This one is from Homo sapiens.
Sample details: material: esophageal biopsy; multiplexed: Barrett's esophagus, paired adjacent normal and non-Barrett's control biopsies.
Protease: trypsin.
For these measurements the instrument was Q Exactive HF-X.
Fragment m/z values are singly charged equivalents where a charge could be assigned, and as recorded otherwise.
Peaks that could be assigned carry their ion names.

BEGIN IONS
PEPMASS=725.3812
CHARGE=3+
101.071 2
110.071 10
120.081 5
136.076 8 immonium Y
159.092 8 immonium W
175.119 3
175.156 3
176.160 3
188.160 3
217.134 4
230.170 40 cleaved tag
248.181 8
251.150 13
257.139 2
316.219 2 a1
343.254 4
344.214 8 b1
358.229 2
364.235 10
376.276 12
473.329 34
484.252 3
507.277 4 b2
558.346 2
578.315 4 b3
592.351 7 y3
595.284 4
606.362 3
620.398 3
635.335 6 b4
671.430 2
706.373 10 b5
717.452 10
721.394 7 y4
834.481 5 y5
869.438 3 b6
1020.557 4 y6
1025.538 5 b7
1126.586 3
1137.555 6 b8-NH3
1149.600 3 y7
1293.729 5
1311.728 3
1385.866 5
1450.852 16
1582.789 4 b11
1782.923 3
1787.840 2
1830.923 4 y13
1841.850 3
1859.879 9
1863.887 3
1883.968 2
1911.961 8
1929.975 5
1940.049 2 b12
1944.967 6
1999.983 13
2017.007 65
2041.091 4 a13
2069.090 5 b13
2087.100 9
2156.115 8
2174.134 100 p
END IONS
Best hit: [+229.1629]-NYAGAYREWLEK[+229.1629]ES (confidence 0.99)
Mods: a TMT 6/10/11-plex tag on the N-terminus and a TMT 6/10/11-plex tag on K12 | Precursor mass error: +0.4 ppm | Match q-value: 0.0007 | Species: Homo sapiens | Precursor neutral mass: 2173.122 Da | Residues the ladder does not order: none